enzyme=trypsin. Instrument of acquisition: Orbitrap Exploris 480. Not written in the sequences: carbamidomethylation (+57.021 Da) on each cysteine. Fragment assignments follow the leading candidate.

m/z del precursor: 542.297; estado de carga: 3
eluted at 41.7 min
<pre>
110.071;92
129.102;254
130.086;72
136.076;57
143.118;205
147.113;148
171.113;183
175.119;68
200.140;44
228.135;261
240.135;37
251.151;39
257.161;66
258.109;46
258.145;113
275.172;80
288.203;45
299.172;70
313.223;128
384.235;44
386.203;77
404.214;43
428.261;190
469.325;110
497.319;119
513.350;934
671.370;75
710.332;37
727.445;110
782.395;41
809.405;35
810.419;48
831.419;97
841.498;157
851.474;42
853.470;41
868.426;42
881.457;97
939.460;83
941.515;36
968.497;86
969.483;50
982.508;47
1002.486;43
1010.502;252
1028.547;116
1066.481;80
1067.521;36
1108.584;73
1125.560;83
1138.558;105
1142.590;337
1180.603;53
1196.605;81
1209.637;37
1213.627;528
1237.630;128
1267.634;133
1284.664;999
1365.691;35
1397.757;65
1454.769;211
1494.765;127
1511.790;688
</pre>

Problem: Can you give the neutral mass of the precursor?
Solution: 1623.869 Da, the result of (m/z minus 1.00728) times 3.

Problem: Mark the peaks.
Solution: 147.113 y_1 | 275.172 y_2 | 404.214 y_3 | 671.370 y_6 | 941.515 y_8 | 1028.547 y_9 | 1142.590 y_10 | 1213.627 y_11 | 1284.664 y_12 | 1397.757 y_13 | 1454.769 y_14 | 1511.790 y_15 | 171.113 b_2 | 228.135 b_3 | 129.102 y_1-H2O | 130.086 y_1-NH3 | 257.161 y_2-H2O | 258.145 y_2-NH3 | 386.203 y_3-H2O | 1125.560 y_10-NH3 | 1196.605 y_11-NH3 | 1267.634 y_12-NH3 | 1494.765 y_15-NH3 | 143.118 a_2 | 200.140 a_3 | 258.109 int(EQ) | 299.172 int(GGIA)

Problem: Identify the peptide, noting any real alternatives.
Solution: LGGIAANSNRPAVEQK
Assignment confidence: secure, 99%
Competing matches: none found

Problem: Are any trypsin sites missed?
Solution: Zero missed sites.

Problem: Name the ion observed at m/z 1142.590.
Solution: The peak at m/z 1142.590 is the ion y_10, which here means the last 10 residues (NSNRPAVEQK), charge 1+.

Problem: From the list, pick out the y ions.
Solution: y1, y2, y3, y6, y8, y9, y10, y11, y12, y13, y14 and y15.